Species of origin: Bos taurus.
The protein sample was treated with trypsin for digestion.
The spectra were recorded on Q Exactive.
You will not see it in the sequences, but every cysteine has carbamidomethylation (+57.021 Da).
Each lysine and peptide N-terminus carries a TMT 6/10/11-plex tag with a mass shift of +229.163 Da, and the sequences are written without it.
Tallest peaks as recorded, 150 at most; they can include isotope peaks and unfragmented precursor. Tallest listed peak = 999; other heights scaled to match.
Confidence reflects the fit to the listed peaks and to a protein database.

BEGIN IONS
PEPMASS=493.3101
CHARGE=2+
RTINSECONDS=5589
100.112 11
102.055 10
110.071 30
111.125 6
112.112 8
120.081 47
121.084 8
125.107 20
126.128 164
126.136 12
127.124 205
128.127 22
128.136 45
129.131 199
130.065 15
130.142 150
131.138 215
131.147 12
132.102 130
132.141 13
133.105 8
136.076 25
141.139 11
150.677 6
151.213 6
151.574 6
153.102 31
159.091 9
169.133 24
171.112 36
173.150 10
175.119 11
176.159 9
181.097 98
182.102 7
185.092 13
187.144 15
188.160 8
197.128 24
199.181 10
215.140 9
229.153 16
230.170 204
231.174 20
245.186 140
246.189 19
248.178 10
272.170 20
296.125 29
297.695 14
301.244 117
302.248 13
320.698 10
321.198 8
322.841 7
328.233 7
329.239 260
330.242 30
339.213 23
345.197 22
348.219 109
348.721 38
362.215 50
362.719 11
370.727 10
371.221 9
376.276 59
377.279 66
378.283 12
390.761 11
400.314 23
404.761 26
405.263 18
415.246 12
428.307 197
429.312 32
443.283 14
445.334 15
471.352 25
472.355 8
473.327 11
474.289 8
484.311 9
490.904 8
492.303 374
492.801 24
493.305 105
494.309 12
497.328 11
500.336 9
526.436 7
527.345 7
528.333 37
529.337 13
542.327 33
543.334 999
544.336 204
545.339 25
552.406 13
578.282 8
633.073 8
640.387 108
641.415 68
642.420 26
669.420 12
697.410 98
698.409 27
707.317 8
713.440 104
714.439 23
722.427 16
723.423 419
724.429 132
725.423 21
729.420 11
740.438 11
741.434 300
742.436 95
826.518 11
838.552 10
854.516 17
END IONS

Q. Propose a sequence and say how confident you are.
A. VVDPTLL
Assignment confidence: 99%
Lower-ranked matches: none

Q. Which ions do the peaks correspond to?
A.
mz,ion
126.13,reporter
126.14,reporter
127.12,reporter
128.13,reporter
128.14,reporter
129.13,reporter
130.14,reporter
131.14,reporter
131.15,reporter
132.10,y1
132.14,reporter iso1
133.11,y1 iso1
187.14,internal-TL-CO
197.13,internal-TL-H2O
215.14,internal-TL
230.17,tag ion
231.17,tag ion iso1
245.19,y2
246.19,y2 iso1
301.24,a1
302.25,a1 iso1
329.24,b1
330.24,b1 iso1
400.31,a2
428.31,b2
429.31,b2 iso1
443.28,y4
543.33,b3
544.34,b3 iso1
545.34,b3 iso2
640.39,b4
713.44,a5
714.44,a5 iso1
723.42,b5-H2O
724.43,b5-H2O iso1
741.43,b5
742.44,b5 iso1
826.52,a6
854.52,b6

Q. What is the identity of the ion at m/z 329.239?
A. At m/z 329.239: b1, corresponding to the first residue (V), charge 1+.

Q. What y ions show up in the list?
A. y1, y2 and y4.